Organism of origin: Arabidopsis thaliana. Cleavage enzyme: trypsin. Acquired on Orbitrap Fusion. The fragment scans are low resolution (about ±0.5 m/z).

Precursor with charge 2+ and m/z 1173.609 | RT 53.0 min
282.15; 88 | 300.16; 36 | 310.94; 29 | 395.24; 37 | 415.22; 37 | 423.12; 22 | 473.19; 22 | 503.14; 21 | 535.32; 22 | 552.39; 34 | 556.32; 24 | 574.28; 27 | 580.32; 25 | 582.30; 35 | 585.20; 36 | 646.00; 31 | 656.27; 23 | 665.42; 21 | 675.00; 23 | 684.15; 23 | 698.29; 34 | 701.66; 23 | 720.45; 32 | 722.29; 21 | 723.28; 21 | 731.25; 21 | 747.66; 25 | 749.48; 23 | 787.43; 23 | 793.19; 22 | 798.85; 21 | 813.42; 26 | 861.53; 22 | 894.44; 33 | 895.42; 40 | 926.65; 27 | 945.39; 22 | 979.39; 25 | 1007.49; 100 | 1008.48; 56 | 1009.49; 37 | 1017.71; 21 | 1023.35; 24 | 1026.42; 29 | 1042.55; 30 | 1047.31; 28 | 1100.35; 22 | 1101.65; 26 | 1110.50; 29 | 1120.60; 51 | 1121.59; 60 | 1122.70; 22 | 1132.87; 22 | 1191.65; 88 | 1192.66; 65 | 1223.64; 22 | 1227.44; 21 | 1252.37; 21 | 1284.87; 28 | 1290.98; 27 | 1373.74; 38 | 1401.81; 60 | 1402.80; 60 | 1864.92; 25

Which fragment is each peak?
423.12: y_3 +IYK
552.39: y_4 +E
665.42: y_5 +I
894.44: y_7 +ND
1007.49: y_8 +L
1120.60: y_9 +I
1191.65: y_10 +A
1401.81: y_12 +PI
701.66: y_12(2+)
300.16: b_3 +VSL
945.39: b_9
1042.55: b_10 +P
535.32: y_4-17
749.48: y_13-18(2+)
282.15: b_3-18
698.29: b_7-18
813.42: b_8-18
1008.48: y_8+i
1192.66: y_10+i
1402.80: y_12+i

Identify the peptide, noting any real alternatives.
VSLVDSDDNPIAILNDIEIYK
Match confidence: 99%
Alternative assignments: -